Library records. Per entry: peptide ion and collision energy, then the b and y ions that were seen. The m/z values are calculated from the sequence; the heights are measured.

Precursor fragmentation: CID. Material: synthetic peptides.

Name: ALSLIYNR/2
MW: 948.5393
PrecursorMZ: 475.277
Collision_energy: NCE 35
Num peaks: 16
175.119 2 y1
185.128 20 b2
272.160 13 b3
283.158 1 y4++
289.162 11 y2
383.216 19 y6++
385.245 23 b4
439.758 3 y7++
452.225 100 y3
498.329 45 b5
565.309 67 y4
661.392 8 b6
678.393 21 y5
765.425 97 y6
775.435 3 b7
878.509 1 y7

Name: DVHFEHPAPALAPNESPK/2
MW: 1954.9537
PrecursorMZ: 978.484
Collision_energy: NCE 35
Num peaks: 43
331.198 3 y3
352.162 9 b3
460.240 1 y4
499.230 9 b4
512.277 1 y10++
551.259 2 b10++
574.283 1 y5
596.322 1 y12++
607.801 1 b11++
628.273 28 b5
643.320 1 b12++
664.852 1 y13++
671.336 30 y6
691.846 1 b13++
729.373 1 y14++
742.373 12 y7
765.331 43 b6
802.907 6 y15++
813.389 2 b15++
855.457 5 y8
856.905 6 b16++
862.384 7 b7
871.436 25 y16++
905.431 6 b17++
920.971 41 y17++
926.494 2 y9
933.421 19 b8
1023.547 28 y10
1030.474 1 b9
1094.584 9 y11
1101.511 4 b10
1191.637 100 y12
1214.595 12 b11
1285.632 33 b12
1328.696 27 y13
1382.685 1 b13
1457.738 8 y14
1496.728 1 b14
1604.807 5 y15
1625.771 5 b15
1712.803 4 b16
1741.866 1 y16
1809.855 1 b17

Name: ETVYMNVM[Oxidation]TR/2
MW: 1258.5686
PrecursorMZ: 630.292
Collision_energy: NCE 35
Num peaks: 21
175.119 1 y1
231.098 3 b2
276.167 19 y2
330.166 9 b3
384.181 1 y6++
423.202 58 y3
465.712 46 y7++
493.229 13 b4
515.246 37 y8++
522.270 40 y4
565.770 5 y9++
624.270 1 b5
636.313 57 y5
738.313 4 b6
767.354 100 y6
837.381 6 b7
930.417 82 y7
984.417 5 b8
1029.486 16 y8
1085.464 5 b9
1130.533 1 y9

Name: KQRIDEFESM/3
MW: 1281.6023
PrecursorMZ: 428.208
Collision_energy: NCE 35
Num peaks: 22
129.084 1 b2++
150.058 6 y1
207.135 1 b3++
237.090 7 y2
257.161 1 b2
321.190 1 b5++
366.133 1 y3
385.711 1 b6++
413.262 4 b3
459.246 1 b7++
513.201 1 y4
513.732 1 y8++
523.767 25 b8++
526.346 1 b4
567.283 100 b9++
577.761 1 y9++
641.373 1 b5
642.244 1 y5
757.271 1 y6
770.416 1 b6
870.355 1 y7
917.484 1 b7

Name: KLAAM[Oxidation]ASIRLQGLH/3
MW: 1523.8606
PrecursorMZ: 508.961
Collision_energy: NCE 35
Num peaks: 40
156.077 14 y1
157.115 1 b3++
242.186 2 b2
266.152 1 b5++
269.161 1 y2
284.166 1 y5++
301.670 1 b6++
313.223 1 b3
326.182 4 y3
345.186 1 b7++
362.217 1 y6++
384.261 2 b4
418.759 2 y7++
454.241 2 y4
462.275 2 y8++
479.779 3 b9++
497.793 25 y9++
531.296 2 b5
536.321 2 b10++
567.325 3 y5
571.311 6 y10++
600.350 4 b11++
602.333 9 b6
606.830 8 y11++
628.861 4 b12++
642.348 89 y12++
685.403 57 b13++
689.365 9 b7
698.890 100 y13++
723.426 2 y6
802.449 1 b8
836.510 1 y7
923.542 1 y8
958.550 1 b9
994.579 1 y9
1071.634 2 b10
1141.615 1 y10
1199.693 1 b11
1212.652 1 y11
1256.714 1 b12

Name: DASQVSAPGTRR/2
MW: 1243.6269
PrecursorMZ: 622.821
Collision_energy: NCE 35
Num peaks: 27
175.119 1 y1
187.071 1 b2
274.103 1 b3
329.193 1 y6++
331.220 1 y2
372.709 1 y7++
402.162 1 b4
422.243 1 y8++
432.268 1 y3
486.273 1 y9++
489.289 1 y4
501.230 2 b5
529.789 4 y10++
565.307 100 y11++
586.342 5 y5
588.262 1 b6
657.379 1 y6
659.299 1 b7
744.411 3 y7
756.352 1 b8
813.374 1 b9
843.480 1 y8
914.421 1 b10
971.538 1 y9
1058.570 1 y10
1070.522 3 b11
1129.607 1 y11

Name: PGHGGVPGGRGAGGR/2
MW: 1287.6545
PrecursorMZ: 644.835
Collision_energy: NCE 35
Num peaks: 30
289.162 3 y3
292.140 21 b3
301.656 2 b7++
330.167 5 b8++
349.162 16 b4
360.199 8 y4
392.712 9 y9++
406.183 22 b5
417.220 61 y5
442.246 1 y10++
470.757 10 y11++
499.268 24 y12++
505.252 100 b6
529.268 16 b13++
557.779 32 b14++
567.797 84 y13++
573.322 9 y6
596.308 59 y14++
602.305 19 b7
630.343 27 y7
659.326 6 b8
784.417 88 y9
872.449 24 b10
883.486 8 y10
929.470 3 b11
940.507 6 y11
997.529 24 y12
1000.507 9 b12
1057.529 4 b13
1114.550 17 b14

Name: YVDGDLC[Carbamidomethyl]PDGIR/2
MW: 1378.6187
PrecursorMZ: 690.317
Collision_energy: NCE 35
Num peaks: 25
263.139 15 b2
288.203 4 y2
345.224 11 y3
359.171 1 y6++
378.166 13 b3
435.187 2 b4
460.251 2 y4
473.227 1 y8++
501.737 82 y9++
550.214 22 b5
557.304 100 y5
559.251 14 y10++
608.785 5 y11++
663.298 24 b6
717.335 71 y6
823.329 37 b7
830.419 37 y7
920.382 1 b8
945.446 9 y8
1002.467 38 y9
1035.409 8 b9
1092.430 1 b10
1117.494 85 y10
1205.514 6 b11
1216.563 2 y11

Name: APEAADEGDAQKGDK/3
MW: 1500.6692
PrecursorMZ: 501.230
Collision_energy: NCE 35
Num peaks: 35
147.113 1 y1
169.097 8 b2
224.132 1 y4++
262.140 1 y2
288.161 1 y5++
298.140 7 b3
319.161 2 y3
323.680 8 y6++
369.177 5 b4
381.193 1 y7++
409.704 11 y8++
440.214 6 b5
447.256 1 y4
474.225 26 y9++
531.739 18 y10++
555.241 7 b6
567.257 25 y11++
575.315 2 y5
592.265 1 b12++
602.776 48 y12++
620.776 1 b13++
646.352 2 y6
667.297 100 y13++
678.289 9 b14++
684.284 2 b7
715.823 19 y14++
741.305 1 b8
761.379 1 y7
818.400 1 y8
856.332 2 b9
927.369 1 b10
947.443 1 y9
1055.428 1 b11
1062.470 1 y10
1133.507 1 y11

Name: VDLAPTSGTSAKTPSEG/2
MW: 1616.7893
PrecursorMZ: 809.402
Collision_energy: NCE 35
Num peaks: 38
292.114 1 y3
328.187 11 b3
388.693 1 y8++
389.167 21 y4
399.224 13 b4
490.214 13 y5
496.277 1 b5
511.243 1 y11++
561.767 1 y12++
597.324 2 b6
610.294 100 y13++
615.322 1 b13++
618.309 18 y6
645.812 24 y14++
663.849 2 b14++
684.356 5 b7
689.346 10 y7
702.354 11 y15++
707.365 5 b15++
741.378 3 b8
759.868 1 y16++
771.886 26 b16++
776.378 13 y8
842.425 4 b9
877.426 7 y9
929.457 2 b10
934.448 17 y10
1000.495 9 b11
1021.480 12 y11
1122.527 4 y12
1128.589 14 b12
1219.580 86 y13
1229.637 39 b13
1290.617 6 y14
1326.690 1 b14
1403.701 1 y15
1413.722 2 b15
1518.728 1 y16

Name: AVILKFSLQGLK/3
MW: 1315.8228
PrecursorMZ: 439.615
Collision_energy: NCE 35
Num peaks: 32
147.113 1 y1
159.113 1 y3++
171.113 6 b2
223.142 1 y4++
260.197 1 y2
263.192 1 b5++
279.684 1 y5++
284.197 1 b3
317.218 1 y3
323.200 1 y6++
336.726 1 b6++
380.242 1 b7++
396.734 1 y7++
397.281 1 b4
445.277 1 y4
460.782 2 y8++
500.813 1 b9++
517.324 11 y9++
525.376 1 b5
529.324 1 b10++
558.361 1 y5
573.866 100 y10++
623.400 1 y11++
645.393 1 y6
672.444 1 b6
759.476 1 b7
792.461 1 y7
872.560 1 b8
920.556 1 y8
1000.619 1 b9
1033.641 1 y9
1057.641 1 b10